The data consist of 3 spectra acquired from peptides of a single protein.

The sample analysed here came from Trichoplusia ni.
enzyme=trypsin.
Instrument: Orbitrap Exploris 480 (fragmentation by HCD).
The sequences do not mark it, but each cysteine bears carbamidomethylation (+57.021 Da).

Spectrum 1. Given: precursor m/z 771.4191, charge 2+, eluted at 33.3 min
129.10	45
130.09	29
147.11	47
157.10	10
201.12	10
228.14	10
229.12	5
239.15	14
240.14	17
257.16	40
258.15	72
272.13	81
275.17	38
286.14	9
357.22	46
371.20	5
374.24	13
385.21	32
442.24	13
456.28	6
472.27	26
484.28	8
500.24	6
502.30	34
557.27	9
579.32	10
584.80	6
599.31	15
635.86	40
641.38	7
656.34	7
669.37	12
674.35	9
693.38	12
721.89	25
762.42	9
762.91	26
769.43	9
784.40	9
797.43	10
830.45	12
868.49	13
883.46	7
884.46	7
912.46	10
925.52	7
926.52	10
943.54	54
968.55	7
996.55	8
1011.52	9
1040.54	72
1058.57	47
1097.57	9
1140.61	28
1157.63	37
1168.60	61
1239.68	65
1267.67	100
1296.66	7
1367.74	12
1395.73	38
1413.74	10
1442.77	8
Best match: VGDIVDIRGN[+0.9840]GAVQK [firm]
Ions assigned:
147.11  y1
275.17  y2
374.24  y3
502.30  y5
674.35  y7
830.45  y8
943.54  y9
472.27  y9(2+)
1058.57  y10
1157.63  y11
579.32  y11(2+)
635.86  y12(2+)
693.38  y13(2+)
1442.77  y14
721.89  y14(2+)
157.10  b2
272.13  b3
385.21  b4
484.28  b5
599.31  b6
868.49  b8
925.52  b9
1040.54  b10
1097.57  b11
1168.60  b12
584.80  b12(2+)
1267.67  b13
1395.73  b14
130.09  y1-17
257.16  y2-18
258.15  y2-17
357.22  y3-17
926.52  y9-17
1140.61  y11-17
1367.74  y13-18
129.10  a2
456.28  a5
1239.68  a13
762.42  precursor-18(2+)
762.91  precursor-17(2+)
201.12  int(DI-28)
228.14  int(VQ)
229.12  int(DI)
286.14  int(GDI)
442.24  int(DIRG)

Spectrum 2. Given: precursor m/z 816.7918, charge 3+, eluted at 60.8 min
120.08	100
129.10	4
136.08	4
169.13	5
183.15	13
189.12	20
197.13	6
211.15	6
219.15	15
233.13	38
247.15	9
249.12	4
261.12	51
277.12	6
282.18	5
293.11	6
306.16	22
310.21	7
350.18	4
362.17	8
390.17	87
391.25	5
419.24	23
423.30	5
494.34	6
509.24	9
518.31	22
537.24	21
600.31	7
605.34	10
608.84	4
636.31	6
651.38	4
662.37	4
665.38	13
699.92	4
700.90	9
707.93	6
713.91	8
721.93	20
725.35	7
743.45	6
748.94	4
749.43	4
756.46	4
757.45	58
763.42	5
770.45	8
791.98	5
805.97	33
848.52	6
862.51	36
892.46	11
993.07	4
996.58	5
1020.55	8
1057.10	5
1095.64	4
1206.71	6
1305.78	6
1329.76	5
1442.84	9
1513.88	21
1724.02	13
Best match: PAHIVSGTEKPVLLAPIPYEFVA [firm]
Ions assigned:
189.12  y2
725.35  y6
306.16  b3
419.24  b4
518.31  b5
605.34  b6
662.37  b7
763.42  b8
892.46  b9
1020.55  b10
608.84  b12(2+)
1329.76  b13
665.38  b13(2+)
1442.84  b14
721.93  b14(2+)
1513.88  b15
757.45  b15(2+)
805.97  b16(2+)
1724.02  b17
862.51  b17(2+)
1057.10  b20(2+)
770.45  y14-17(2+)
391.25  a4
169.13  int(PV-28)
183.15  int(PI-28)
197.13  int(PV)
211.15  int(PI)
219.15  int(FV-28)
233.13  int(PY-28)
247.15  int(FV)
249.12  int(EF-28)
261.12  int(PY)
277.12  int(EF)
282.18  int(LAP)
293.11  int(YE)
310.21  int(PVL)
390.17  int(PYE)
423.30  int(PVLL)
494.34  int(PVLLA)
537.24  int(PYEF)
600.31  int(PIPYE)
636.31  int(PYEFV)
120.08  imm. F
136.08  imm. Y

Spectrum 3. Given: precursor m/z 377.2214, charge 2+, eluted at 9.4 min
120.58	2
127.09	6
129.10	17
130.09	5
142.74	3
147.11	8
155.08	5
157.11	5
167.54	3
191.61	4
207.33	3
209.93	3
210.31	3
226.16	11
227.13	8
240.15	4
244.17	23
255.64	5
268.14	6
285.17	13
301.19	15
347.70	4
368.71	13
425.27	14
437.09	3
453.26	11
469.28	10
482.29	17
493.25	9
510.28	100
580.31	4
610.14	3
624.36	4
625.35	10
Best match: RQPAGPK [good]
Ions assigned:
147.11  y1
244.17  y2
301.19  y3
469.28  y5
285.17  b2
453.26  b4
227.13  b4(2+)
510.28  b5
255.64  b5(2+)
129.10  y1-18
130.09  y1-17
226.16  y2-18
580.31  y6-17
268.14  b2-17
493.25  b5-17
425.27  a4
482.29  a5
368.71  precursor-17(2+)
127.09  int(GP-28)
155.08  int(GP)

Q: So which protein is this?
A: Large ribosomal subunit protein eL21 (LOC113508567, A0A7E5X4C0).

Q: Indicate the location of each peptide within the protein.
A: VGDIVDIRGNGAVQK (36-50), RQPAGPK (130-136), PAHIVSGTEKPVLLAPIPYEFVA (137-159).

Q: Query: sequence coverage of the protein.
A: In residues: 45 of 159, or 28%.